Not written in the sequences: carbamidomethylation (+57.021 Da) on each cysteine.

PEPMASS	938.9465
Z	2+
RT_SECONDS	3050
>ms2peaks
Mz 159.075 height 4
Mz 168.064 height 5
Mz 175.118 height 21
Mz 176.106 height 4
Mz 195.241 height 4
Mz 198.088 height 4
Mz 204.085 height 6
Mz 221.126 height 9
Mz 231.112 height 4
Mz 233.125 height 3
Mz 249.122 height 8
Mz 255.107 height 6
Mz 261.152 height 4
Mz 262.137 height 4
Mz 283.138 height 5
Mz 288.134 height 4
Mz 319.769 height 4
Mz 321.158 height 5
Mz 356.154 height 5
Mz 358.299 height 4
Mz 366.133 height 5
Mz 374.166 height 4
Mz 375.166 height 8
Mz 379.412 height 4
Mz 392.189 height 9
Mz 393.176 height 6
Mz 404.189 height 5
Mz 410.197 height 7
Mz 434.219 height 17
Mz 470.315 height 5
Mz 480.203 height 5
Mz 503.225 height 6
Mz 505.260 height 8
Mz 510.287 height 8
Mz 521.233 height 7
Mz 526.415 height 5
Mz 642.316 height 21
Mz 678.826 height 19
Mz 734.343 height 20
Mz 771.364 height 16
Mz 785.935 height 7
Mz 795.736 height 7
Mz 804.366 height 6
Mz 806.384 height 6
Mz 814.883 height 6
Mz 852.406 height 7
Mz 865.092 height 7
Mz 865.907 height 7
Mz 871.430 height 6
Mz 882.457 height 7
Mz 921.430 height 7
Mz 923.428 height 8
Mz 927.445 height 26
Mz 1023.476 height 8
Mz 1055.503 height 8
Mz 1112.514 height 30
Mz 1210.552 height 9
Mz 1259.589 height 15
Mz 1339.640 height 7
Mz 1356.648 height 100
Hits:
- FTGSQPFGQGVEHATAN(+0.98)K | very strong, 99%
Chemical formula: C82H121N23O28 | Protein's organism: Homo sapiens | Order not fixed by the main ion series: F1-T2, G3-S4, G10-V11, T15-A16, N17-K18
Matched peaks:
159.075,int. TG
221.126,a2
231.112,b2-H2O
249.122,b2
262.137,y2
288.134,b3-H2O
374.166,int. TGSQ
375.166,b4-H2O
393.176,b4
434.219,y4
503.225,b5-H2O
505.260,y5
521.233,b5
642.316,y6
678.826,y13²⁺
734.343,y14-NH3²⁺
771.364,y7
804.366,b8-H2O
814.883,y16²⁺
852.406,y8-H2O
927.445,y9
1055.503,y10
1112.514,y11
1259.589,y12
1356.648,y13

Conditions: The origin of the sample is Homo sapiens. Recorded for this sample: material: monocyte culture supernatant (secretome); method: SDS-PAGE in-gel digest, nanoLC-MS/MS Q Exactive HCD, label-free. The sample was digested using trypsin. Which fragmentation method? HCD.